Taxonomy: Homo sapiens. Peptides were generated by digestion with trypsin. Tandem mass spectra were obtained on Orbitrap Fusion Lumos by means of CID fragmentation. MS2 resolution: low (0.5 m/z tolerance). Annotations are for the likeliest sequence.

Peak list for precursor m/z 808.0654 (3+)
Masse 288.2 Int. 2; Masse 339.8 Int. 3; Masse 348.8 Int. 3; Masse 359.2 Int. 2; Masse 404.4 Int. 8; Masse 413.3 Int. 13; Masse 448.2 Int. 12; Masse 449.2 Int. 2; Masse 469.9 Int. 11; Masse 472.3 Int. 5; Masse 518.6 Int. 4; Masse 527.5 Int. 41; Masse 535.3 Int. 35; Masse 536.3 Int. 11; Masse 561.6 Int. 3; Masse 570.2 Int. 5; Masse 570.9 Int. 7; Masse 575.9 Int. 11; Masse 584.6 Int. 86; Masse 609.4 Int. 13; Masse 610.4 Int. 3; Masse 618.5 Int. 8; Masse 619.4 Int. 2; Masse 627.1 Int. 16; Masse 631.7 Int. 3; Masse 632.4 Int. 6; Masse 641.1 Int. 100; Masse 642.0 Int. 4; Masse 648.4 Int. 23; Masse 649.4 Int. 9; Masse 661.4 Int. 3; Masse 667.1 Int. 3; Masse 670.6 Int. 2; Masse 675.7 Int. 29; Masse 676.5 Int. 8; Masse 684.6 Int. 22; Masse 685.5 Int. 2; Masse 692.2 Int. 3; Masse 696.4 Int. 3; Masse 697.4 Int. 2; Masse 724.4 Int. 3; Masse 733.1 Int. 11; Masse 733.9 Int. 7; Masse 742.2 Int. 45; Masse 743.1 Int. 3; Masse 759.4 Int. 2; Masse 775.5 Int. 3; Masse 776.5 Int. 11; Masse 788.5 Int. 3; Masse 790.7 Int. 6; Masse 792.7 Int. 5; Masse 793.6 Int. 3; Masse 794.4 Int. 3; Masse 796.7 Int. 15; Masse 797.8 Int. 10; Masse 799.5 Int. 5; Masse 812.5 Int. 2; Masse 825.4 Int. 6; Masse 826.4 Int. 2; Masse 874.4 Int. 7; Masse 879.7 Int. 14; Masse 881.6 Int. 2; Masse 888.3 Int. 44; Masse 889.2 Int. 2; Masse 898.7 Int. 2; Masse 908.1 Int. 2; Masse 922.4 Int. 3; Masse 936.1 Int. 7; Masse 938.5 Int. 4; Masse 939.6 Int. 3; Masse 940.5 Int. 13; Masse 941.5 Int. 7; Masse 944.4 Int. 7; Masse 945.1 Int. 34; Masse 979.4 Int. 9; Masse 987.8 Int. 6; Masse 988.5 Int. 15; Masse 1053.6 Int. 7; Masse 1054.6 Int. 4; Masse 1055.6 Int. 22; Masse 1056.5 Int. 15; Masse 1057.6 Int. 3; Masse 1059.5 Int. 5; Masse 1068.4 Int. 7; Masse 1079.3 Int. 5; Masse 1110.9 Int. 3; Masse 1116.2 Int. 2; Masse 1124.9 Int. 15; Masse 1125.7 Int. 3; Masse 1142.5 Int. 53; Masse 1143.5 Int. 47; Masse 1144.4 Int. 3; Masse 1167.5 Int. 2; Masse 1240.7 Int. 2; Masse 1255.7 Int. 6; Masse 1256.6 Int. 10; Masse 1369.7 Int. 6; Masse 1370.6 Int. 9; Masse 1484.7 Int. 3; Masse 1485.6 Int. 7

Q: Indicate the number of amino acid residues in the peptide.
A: Its length is 18 residues.

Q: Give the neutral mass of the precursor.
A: It comes to 2421.174 Da, via (m/z − 1.00728) × 3.

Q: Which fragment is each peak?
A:
| m/z | ion |
|---|---|
| 288.2 | y2 |
| 359.2 | b1 |
| 404.4 | b5-18^2 |
| 413.3 | b5^2 |
| 448.2 | y3 |
| 449.2 | y3 isotope |
| 469.9 | b6^2 |
| 472.3 | b2 |
| 527.5 | b7^2 |
| 535.3 | y4 |
| 536.3 | y4 isotope |
| 584.6 | b8^2 |
| 609.4 | b3 |
| 610.4 | b3 isotope |
| 641.1 | b9^2 |
| 648.4 | y5 |
| 649.4 | y5 isotope |
| 684.6 | b10^2 |
| 696.4 | b4 |
| 733.1 | b11-18^2 |
| 742.2 | b11^2 |
| 799.5 | y13^2 |
| 825.4 | b5 |
| 826.4 | b5 isotope |
| 888.3 | b13^2 |
| 938.5 | b6 |
| 940.5 | y7 |
| 941.5 | y7 isotope |
| 979.4 | b15-18^2 or b15-17^2 |
| 1053.6 | b7 |
| 1054.6 | b7 isotope |
| 1055.6 | y8 |
| 1056.5 | y8 isotope |
| 1124.9 | b17^2 |
| 1142.5 | y9 |
| 1143.5 | y9 isotope |
| 1255.7 | y10 |
| 1369.7 | y11 |
| 1484.7 | y12 |

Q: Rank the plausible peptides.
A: [+229.1629]-ELHSELDNLSDEYLSC[+57.0215]LR (0.99)